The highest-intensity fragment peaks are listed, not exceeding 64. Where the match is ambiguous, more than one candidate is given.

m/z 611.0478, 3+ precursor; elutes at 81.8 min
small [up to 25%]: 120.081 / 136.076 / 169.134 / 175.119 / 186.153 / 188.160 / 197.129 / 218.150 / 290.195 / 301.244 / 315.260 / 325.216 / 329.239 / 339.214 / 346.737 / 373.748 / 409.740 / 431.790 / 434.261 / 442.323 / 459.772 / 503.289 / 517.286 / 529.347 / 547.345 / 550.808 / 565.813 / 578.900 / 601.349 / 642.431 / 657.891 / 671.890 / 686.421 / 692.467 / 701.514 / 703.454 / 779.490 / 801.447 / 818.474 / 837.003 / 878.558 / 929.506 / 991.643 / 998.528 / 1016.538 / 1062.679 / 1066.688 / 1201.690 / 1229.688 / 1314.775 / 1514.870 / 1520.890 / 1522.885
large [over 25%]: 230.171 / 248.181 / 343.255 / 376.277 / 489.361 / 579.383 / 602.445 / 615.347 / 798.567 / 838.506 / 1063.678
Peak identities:
376.277: y1
489.361: y2
602.445: y3
701.514: y4
798.567: y5
434.261: b2
547.345: b3
818.474: b5
409.740: b5^2
517.286: b7^2
565.813: b8^2
1229.688: b9
615.347: b9^2
671.890: b10^2
686.421: b4-NH3
801.447: b5-NH3
929.506: b6-NH3
1016.538: b7-NH3
1201.690: a9
120.081: imm. F
230.171: whole tag
Ranked matches: {"(+229.16)-GFIRDQSPVILK(+229.16)": 0.99}
Modifications: a TMT 6/10/11-plex tag on the N-terminus and a TMT 6/10/11-plex tag on K12
Chemical formula: C79[13C]8H145N19[15N]2O21
Calculated mass: 1830.1133 Da
Error: +4.5 ppm
Protein: Erythrocyte membrane protein band 4.1 like 1 (Epb41l1, E9PV14)
Observed mass: 1830.122 Da
Residues the ladder does not order: G1-F2, R4-D5, Q6-S7

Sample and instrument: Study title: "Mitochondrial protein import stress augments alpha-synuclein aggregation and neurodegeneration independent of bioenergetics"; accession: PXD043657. The biological source of the sample is Mus musculus. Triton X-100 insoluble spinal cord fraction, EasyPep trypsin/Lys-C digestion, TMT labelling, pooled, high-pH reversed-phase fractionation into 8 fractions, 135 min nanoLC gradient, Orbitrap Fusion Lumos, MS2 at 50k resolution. Conditions of this sample: material: spinal cord, Triton X-100 insoluble fraction; extract: 0.5% Triton X-100 insoluble fraction. The proteins had been digested by trypsin. Instrument used: Orbitrap Fusion Lumos.